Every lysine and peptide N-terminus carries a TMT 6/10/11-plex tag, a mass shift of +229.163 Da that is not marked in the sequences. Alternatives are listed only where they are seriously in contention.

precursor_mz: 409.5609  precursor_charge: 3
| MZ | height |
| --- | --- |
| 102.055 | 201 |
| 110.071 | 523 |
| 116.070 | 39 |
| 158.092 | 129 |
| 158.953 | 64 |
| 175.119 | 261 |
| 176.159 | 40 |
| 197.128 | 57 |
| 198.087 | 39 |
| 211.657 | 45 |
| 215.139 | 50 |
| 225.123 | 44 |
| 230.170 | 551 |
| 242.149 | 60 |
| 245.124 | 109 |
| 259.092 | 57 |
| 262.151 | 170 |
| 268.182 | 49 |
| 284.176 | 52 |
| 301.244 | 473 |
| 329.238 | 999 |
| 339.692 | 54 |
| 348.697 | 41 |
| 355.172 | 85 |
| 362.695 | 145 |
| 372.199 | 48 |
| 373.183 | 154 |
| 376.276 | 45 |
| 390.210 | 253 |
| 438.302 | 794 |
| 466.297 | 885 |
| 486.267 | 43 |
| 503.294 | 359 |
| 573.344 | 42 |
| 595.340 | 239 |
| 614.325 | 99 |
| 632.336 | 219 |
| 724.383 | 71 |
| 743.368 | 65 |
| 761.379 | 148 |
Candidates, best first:
1. VHEELQSR - 99%
Molecular formula: C49[13C]4H88N15[15N]O17 | Theoretical neutral mass: 1225.6618 Da | Explained intensity: 90% | Protein match: Neutral alpha-glucosidase AB (GANAB, A0A8C0MBF0) | Protein positions: 501-508 | Protein's organism: Canis lupus
Interpreted peaks:
102.055 immonium E
110.071 immonium H
158.092 y1-NH3
175.119 y1
230.170 intact tag
242.149 int(LQ)
245.124 y2-NH3
259.092 int(EE)
262.151 y2
301.244 a1
329.238 b1
362.695 b4^2+
372.199 y3-H2O
373.183 y3-NH3
390.210 y3
438.302 a2
466.297 b2
486.267 y4-NH3
503.294 y4
595.340 b3
614.325 y5-H2O
632.336 y5
724.383 b4
743.368 y6-H2O
761.379 y6

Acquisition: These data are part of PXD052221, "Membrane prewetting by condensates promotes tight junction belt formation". Sample origin: Canis lupus familiaris. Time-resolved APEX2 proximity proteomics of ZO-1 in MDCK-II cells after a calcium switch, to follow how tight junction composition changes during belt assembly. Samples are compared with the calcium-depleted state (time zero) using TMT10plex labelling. Sample details: strain: MDCK-II. Cleaved with trypsin. MS instrument: Orbitrap Fusion Lumos.